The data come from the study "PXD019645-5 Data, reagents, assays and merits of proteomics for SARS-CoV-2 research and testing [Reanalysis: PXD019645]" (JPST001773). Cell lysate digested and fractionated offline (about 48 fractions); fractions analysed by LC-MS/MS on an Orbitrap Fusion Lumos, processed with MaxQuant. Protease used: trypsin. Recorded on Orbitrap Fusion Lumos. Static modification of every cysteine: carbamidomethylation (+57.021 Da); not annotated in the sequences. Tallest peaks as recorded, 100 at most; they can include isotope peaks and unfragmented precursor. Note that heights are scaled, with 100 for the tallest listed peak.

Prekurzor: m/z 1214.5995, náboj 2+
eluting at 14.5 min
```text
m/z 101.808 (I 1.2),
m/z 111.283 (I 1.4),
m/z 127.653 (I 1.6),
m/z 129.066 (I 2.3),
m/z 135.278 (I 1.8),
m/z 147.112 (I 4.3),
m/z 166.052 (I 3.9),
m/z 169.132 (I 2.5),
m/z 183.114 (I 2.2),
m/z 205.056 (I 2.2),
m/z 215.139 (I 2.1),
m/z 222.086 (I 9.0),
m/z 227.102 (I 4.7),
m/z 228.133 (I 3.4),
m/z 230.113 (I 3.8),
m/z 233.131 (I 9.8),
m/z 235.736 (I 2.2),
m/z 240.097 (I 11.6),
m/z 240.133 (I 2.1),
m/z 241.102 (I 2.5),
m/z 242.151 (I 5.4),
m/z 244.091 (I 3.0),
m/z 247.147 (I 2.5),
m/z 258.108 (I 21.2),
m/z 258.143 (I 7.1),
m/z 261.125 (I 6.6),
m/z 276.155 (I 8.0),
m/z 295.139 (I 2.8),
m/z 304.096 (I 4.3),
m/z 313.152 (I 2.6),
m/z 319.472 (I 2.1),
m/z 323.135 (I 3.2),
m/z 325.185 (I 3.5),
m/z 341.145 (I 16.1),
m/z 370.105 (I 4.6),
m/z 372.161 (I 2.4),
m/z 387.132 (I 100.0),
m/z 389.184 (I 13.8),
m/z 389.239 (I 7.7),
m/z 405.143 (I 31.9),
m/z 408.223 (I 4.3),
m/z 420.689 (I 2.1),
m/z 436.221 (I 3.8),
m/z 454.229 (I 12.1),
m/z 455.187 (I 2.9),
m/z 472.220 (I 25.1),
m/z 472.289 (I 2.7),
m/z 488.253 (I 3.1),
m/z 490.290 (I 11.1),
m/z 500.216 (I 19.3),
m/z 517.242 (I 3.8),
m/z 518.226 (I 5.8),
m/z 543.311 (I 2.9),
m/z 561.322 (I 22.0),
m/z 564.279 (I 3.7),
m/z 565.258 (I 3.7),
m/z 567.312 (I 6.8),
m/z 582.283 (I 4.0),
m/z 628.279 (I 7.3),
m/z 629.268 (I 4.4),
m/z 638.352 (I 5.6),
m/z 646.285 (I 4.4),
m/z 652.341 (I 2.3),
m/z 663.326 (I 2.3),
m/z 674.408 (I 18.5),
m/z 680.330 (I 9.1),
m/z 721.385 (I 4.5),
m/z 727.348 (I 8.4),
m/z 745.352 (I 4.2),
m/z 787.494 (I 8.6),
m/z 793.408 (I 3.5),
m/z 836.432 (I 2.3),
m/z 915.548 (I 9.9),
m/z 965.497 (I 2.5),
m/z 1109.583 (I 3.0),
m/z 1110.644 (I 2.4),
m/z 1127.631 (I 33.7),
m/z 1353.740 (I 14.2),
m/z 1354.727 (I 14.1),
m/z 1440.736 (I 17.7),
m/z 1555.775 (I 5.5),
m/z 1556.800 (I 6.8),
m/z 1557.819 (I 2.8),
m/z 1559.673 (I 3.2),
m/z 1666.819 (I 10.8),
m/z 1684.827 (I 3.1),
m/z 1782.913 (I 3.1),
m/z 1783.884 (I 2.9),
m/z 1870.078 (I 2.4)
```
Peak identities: 147.112 = y1+ | 276.155 = y2+ | 389.239 = y3+ | 490.290 = y4+ | 561.322 = y5+ | 674.408 = y6+ | 787.494 = y7+ | 915.548 = y8+ | 1127.631 = y10+ | 1555.775 = y14+ | 1782.913 = y16+ | 258.108 = b2+ | 405.143 = b3+ | 518.226 = b4+ | 646.285 = b5+ | 745.352 = b6+ | 258.143 = y2-H2O+ | 543.311 = y5-H2O+ | 1666.819 = y15-NH3+ | 240.097 = b2-H2O+ | 341.145 = b3-CH4SO+ | 387.132 = b3-H2O+ | 454.229 = b4-CH4SO+ | 500.216 = b4-H2O+ | 582.283 = b5-CH4SO+ | 628.279 = b5-H2O+ | 727.348 = b6-H2O+ | 230.113 = a2+ | 215.139 = internal TL | 227.102 = internal PE | 228.133 = internal QV | 233.131 = internal M(ox)I-CO | 242.151 = internal IQ | 244.091 = internal QD | 261.125 = internal M(ox)I | 389.184 = internal QM(ox)I | 488.253 = internal M(ox)IQV | 517.242 = internal QM(ox)IQ | 567.312 = internal PDQLL | 638.352 = internal PDQLLA | 241.102 = b2-H2O+ iso1
Peptide matches: {"EQM(ox)IQVQDSPEPDQLLATLEK": "confident, 99%"}
Modified residues: oxidation on M3
Elemental formula: C103H170N26O39S
Monoisotopic mass: 2427.1839 Da
Precursor mass error: +0.2 ppm
Backbone bonds with an ion: 15 of 20
Order not fixed by the main ion series: E1-Q2, D8-E11, P12-D13